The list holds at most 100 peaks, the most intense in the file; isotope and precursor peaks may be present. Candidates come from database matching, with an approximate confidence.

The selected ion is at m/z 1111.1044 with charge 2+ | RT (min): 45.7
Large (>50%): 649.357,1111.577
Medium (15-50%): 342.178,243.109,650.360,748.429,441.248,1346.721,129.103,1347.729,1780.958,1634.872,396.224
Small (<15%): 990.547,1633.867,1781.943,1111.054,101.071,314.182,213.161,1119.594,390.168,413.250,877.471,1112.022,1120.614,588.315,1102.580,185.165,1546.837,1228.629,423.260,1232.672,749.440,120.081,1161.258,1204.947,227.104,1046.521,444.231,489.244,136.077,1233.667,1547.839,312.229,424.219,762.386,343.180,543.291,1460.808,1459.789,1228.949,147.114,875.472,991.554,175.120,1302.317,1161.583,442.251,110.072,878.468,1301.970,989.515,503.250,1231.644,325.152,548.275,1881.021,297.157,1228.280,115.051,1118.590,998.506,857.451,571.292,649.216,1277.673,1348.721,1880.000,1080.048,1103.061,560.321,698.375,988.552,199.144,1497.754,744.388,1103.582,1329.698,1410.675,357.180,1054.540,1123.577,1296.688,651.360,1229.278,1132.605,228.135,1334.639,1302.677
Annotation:
147.114 → y1
423.260 → y3
649.357 → y5
748.429 → y6
877.471 → y7
990.547 → y8
1119.594 → y9
1232.672 → y10
1346.721 → y11
1459.789 → y12
1546.837 → y13
1633.867 → y14
1780.958 → y15
1880.000 → y16
115.051 → b2
243.109 → b3
342.178 → b4
441.248 → b5
588.315 → b6
762.386 → b8
875.472 → b9
989.515 → b10
1102.580 → b11
1231.644 → b12
129.103 → y1-H2O
1329.698 → y11-NH3
325.152 → b4-NH3
424.219 → b5-NH3
571.292 → b6-NH3
857.451 → b9-H2O
314.182 → a4
413.250 → a5
560.321 → a6
199.144 → internal VV
227.104 → internal PE
228.135 → internal QV
357.180 → internal NLE
390.168 → internal PEY
503.250 → internal PEYL
101.071 → imm(Q)
120.081 → imm(F)
136.077 → imm(Y)
343.180 → b4 isotope
442.251 → b5 isotope
650.360 → y5 isotope
651.360 → y5 2nd isotope
878.468 → y7 isotope
991.554 → y8 isotope
1103.582 → b11 isotope
1233.667 → y10 isotope
1347.729 → y11 isotope
1348.721 → y11 2nd isotope
1547.839 → y13 isotope
1634.872 → y14 isotope
Assignment: GGQVVFSSINLELEVPEYLK
Confidence in the match: probable
Also possible: none close
Mods: none; Theoretical neutral mass: 2220.1678 Da; Error: +11.9 ppm; Matched intensity: 66%; Backbone bonds with an ion: 16 of 19; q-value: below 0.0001; Protein match: Anaerobic Ribonucleoside-triphosphate reductase (nrdD, Q6M0P2); Protein's organism: Methanococcus maripaludis; Stretches of unproven order: P16-E17, Y18-L19

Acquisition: Species listed for the study: Nitratidesulfovibrio vulgaris str. Hildenborough and Methanococcus maripaludis S2. The sample: treatment: monoculture; material: whole cells; medium: CCMA medium, anaerobic, 37 °C; time: stationary phase. The digest was prepared with trypsin. The peptide ions were fragmented by HCD; the mass spectrometer was Orbitrap Exploris 480.